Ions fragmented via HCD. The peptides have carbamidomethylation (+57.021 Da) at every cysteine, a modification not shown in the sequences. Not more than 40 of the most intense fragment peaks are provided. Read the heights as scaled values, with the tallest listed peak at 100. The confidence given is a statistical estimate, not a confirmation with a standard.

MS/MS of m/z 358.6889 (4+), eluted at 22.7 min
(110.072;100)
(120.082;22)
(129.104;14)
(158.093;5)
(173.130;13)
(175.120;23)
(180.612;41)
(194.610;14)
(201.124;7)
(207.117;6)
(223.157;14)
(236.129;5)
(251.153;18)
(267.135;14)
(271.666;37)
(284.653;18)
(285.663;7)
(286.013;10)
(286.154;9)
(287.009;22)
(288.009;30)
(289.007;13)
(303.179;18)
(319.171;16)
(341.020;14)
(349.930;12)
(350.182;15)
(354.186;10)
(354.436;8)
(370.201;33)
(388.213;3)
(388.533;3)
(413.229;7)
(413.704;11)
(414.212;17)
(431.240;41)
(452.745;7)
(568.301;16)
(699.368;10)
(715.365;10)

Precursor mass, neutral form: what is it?
Subtract 1.00728 from the m/z and multiply the result by 4: 1430.726 Da.

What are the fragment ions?
110.07 imm H; 120.08 imm F; 158.09 y1-NH3; 173.13 internal TV-CO; 175.12 y1; 194.61 b3(2+); 201.12 internal TV; 223.16 a2; 236.13 b4-H2O(2+); 251.15 b2; 284.65 y4(2+); 285.66 b5-H2O(2+); 286.15 y2-NH3; 303.18 y2; 350.18 b6-H2O(2+); 354.19 precursor-H2O(4+); 354.44 precursor-NH3(4+); 370.20 b3-H2O; 388.21 b3; 413.23 y3-H2O; 413.70 y6-H2O(2+); 414.21 y3-NH3; 431.24 y3; 568.30 y4; 699.37 b6-H2O; 715.37 y5

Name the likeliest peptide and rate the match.
HLHTVEFHQQR (99%)

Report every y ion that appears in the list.
y1, y2, y3, y4 and y5.

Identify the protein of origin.
tRNA (adenine(58)-N(1))-methyltransferase catalytic subunit TRMT61A (TRMT61A, Q96FX7), residues 130 to 140.

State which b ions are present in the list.
b2 and b3.

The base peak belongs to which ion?
Ion: imm H. m/z: 110.072. Corresponds to the immonium ion of histidine.